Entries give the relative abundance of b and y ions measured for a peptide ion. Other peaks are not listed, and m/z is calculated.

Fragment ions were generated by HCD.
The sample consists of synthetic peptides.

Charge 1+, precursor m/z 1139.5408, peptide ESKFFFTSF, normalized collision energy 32
166.086 : 4 [y1+]; 253.118 : 10 [y2+];
345.177 : 29 [b3+]; 354.166 : 6 [y3+];
492.245 : 100 [b4+]; 639.314 : 71 [b5+];
786.382 : 25 [b6+]; 887.430 : 10 [b7+];
923.466 : 12 [y7+]; 974.462 : 8 [b8+]

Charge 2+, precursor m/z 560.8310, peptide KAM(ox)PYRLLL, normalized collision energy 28
132.102 : 4 [y1+]; 200.139 : 10 [b2+];
245.186 : 3 [y2+]; 347.175 : 21 [b3+];
382.200 : 5 [b6++]; 387.747 : 2 [y6++];
438.742 : 6 [b7++]; 461.265 : 11 [y7++];
495.284 : 40 [b8++]; 514.371 : 4 [y4+];
607.291 : 1 [b5+]; 677.434 : 4 [y5+];
763.392 : 2 [b6+]; 774.487 : 100 [y6+];
876.476 : 2 [b7+]; 921.523 : 32 [y7+];
989.560 : 2 [b8+]; 992.560 : 48 [y8+]

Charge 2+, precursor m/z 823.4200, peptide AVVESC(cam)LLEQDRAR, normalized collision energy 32
171.113 : 61 [b2+]; 175.119 : 38 [y1+];
246.156 : 28 [y2+]; 270.181 : 35 [b3+];
399.224 : 15 [b4+]; 402.257 : 99 [y3+];
444.238 : 5 [y7++]; 486.256 : 5 [b5+];
500.780 : 7 [y8++]; 517.284 : 4 [y4+];
580.796 : 12 [y9++]; 624.312 : 100 [y10++];
645.343 : 20 [y5+]; 688.833 : 19 [y11++];
738.367 : 44 [y12++]; 759.371 : 15 [b7+];
774.385 : 11 [y6+]; 787.901 : 8 [y13++];
872.455 : 8 [b8+]; 887.469 : 8 [y7+];
1000.553 : 5 [y8+]; 1001.497 : 7 [b9+];
1160.584 : 2 [y9+]; 1244.583 : 7 [b11+];
1247.616 : 9 [y10+]; 1376.659 : 6 [y11+];
1400.684 : 10 [b12+]; 1471.721 : 10 [b13+];
1475.727 : 3 [y12+]

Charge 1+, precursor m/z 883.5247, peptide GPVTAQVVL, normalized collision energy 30
155.081 : 26 [b2+]; 254.150 : 40 [b3+];
355.198 : 64 [b4+]; 426.235 : 49 [b5+];
554.293 : 65 [b6+]; 653.362 : 100 [b7+];
752.430 : 24 [b8+]